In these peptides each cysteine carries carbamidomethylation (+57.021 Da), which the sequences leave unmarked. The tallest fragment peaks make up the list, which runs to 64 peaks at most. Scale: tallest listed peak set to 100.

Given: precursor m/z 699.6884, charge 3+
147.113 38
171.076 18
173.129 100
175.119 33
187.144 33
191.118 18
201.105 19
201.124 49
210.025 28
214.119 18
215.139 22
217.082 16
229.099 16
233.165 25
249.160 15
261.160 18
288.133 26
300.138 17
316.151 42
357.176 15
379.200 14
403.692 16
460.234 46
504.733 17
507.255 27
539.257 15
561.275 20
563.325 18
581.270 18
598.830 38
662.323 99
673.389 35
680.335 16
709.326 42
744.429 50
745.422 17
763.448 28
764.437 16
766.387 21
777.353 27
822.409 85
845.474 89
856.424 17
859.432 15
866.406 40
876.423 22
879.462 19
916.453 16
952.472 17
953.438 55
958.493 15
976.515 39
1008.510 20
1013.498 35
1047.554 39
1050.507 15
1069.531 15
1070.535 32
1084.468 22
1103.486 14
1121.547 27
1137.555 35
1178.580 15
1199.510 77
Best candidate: TDQHVQLPMAMTAENLAVK
Probability correct: 0.99
Monoisotopic mass: 2096.0394 Da | Precursor mass error: +1.9 ppm | Backbone bonds with an ion: 12 of 18 | Source protein: 3-ketoacyl-CoA thiolase, mitochondrial (ACAA2, P42765) | Residues: 153-171 | Taxon: Homo sapiens | Neutral mass: 2096.043 Da | Order not shown by the fragments: T1-D2, Q3-V5, N15-V18
Fragment matches:
| m/z | ion |
|---|---|
| 147.113 | y1 |
| 673.389 | y6 |
| 744.429 | y7 |
| 845.474 | y8 |
| 976.515 | y9 |
| 1047.554 | y10 |
| 1178.580 | y11 |
| 217.082 | b2 |
| 581.270 | b5 |
| 709.326 | b6 |
| 822.409 | b7 |
| 460.234 | b8^2 |
| 1050.507 | b9 |
| 1121.547 | b10 |
| 561.275 | b10^2 |
| 777.353 | b14^2 |
| 958.493 | y9-H2O |
| 300.138 | int. PMA |
| 357.176 | int. ENL |

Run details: The sample analysed here came from Homo sapiens. Sample details: material: lung tissue; clinical group: adjacent non-malignant lung tissue; method: nanoLC-MS/MS, Q Exactive Plus, data-dependent, label-free. The spectra were recorded with HCD fragmentation.